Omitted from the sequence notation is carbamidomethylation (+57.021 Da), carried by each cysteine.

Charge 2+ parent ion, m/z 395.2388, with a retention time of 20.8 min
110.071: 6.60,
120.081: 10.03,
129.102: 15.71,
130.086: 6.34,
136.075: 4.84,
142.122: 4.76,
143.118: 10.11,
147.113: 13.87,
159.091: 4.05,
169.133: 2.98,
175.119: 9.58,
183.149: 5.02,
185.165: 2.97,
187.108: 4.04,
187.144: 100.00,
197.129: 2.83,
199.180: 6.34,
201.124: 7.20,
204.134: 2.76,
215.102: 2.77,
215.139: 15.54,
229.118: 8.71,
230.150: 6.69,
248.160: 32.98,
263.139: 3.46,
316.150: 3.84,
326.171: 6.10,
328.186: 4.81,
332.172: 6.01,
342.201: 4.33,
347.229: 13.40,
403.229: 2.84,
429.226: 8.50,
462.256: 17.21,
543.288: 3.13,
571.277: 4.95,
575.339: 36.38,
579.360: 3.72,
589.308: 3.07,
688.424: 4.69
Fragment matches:
129.102 → y1-H2O
130.086 → y1-NH3
147.113 → y1
187.108 → internal DV-CO
187.144 → a2
197.129 → b2-H2O
201.124 → internal VT
215.102 → internal DV
215.139 → b2
229.118 → internal ID
230.150 → y2-H2O
248.160 → y2
316.150 → internal DVT
328.186 → internal IDV
342.201 → internal LID
347.229 → y3
462.256 → y4
575.339 → y5
688.424 → y6
Best match: TLIDVTK [50%]; alternatively TLLDVTK [50%]
Mass alone cannot separate the I and L versions.

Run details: Sample organism: Homo sapiens. Experimental condition: material: sputum. The peptides result from digestion with trypsin. Measurements were performed with Q Exactive HF as the instrument.